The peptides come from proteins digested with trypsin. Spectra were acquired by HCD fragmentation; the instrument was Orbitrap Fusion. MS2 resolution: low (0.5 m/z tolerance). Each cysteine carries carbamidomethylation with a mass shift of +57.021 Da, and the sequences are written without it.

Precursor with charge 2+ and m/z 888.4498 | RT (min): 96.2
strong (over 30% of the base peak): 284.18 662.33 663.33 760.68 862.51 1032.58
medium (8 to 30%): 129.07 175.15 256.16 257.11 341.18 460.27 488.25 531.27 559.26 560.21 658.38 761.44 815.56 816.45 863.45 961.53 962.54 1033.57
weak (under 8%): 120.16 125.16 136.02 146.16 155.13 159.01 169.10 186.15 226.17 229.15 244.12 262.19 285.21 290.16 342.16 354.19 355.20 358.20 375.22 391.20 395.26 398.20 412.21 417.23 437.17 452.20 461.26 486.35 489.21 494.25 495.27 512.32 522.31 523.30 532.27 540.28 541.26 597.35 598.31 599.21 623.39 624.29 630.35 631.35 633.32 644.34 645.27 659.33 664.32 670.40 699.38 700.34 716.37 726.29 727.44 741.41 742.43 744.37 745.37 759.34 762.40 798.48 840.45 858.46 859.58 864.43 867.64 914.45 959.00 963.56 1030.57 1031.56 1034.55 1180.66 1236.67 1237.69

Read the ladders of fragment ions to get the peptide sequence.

Precursor record: m/z 888.4498 | charge 2+ | neutral mass 1774.885 Da.

y ions in order from the C-terminus, measured from water plus a proton (19.018):
y1 175.15: +156.13 = R
y2 290.16: +115.01 = D
y3 437.17: +147.01 = F
y4 494.25: +57.08 = G
y6 662.33: +168.08 = possibly A + P
y7 761.44: +99.11 = V
y8 862.51: +101.07 = T
y9 961.53: +99.02 = V
y10 1032.58: +71.05 = A
y12 1236.67: +204.09 = possibly F + G, or G + M(+15.99)
MH+ minus the last y ion: 539.22 = unidentified residues

With a proton (1.007) as the starting point, the b ladder from the N-terminus reads:
b? 129.07: +128.06 = possibly K/Q, or A + G
b? 257.11: +128.04 = K/Q
b? 354.19: +97.08 = P
b? 540.28: +186.09 = W
b? 597.35: +57.07 = G
b? 914.45: +317.10 = possibly M + W

Given the precursor mass, the b ion at 597.35 and the y ion at 1032.58 break bonds that are 146.97 apart: F

The steps fix <gap 128.06>(K/Q)PWGFAVTV<gap 168.08>GFDR, where a mass stands for residues that they leave open.

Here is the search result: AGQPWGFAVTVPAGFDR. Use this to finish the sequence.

AG accounts for the 128.06 gap (calc. 128.059).
PA accounts for the 168.08 gap (calc. 168.090).
Whole peptide: calculated 1774.879 Da, measured 1774.885.

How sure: firm
Peak assignments: 120.16 (immonium F) | 129.07 (b2) | 175.15 (y1) | 229.15 (a3) | 257.11 (b3) | 290.16 (y2) | 354.19 (b4) | 437.17 (y3) | 494.25 (y4) | 512.32 (a5) | 522.31 (b5-H2O) | 523.30 (b5-NH3) | 540.28 (b5) | 597.35 (b6) | 598.31 (b6 iso1) | 644.34 (y6-H2O) | 662.33 (y6) | 663.33 (y6 iso1) | 716.37 (a7) | 726.29 (b7-H2O) | 727.44 (b7-NH3) | 760.68 (y14++) | 761.44 (y7) | 762.40 (y7 iso1) | 798.48 (b8-NH3) | 815.56 (y15-H2O++ or b8) | 862.51 (y8) | 863.45 (y8 iso1) | 914.45 (b9) | 961.53 (y9) | 962.54 (y9 iso1) | 1032.58 (y10) | 1033.57 (y10 iso1) | 1236.67 (y12)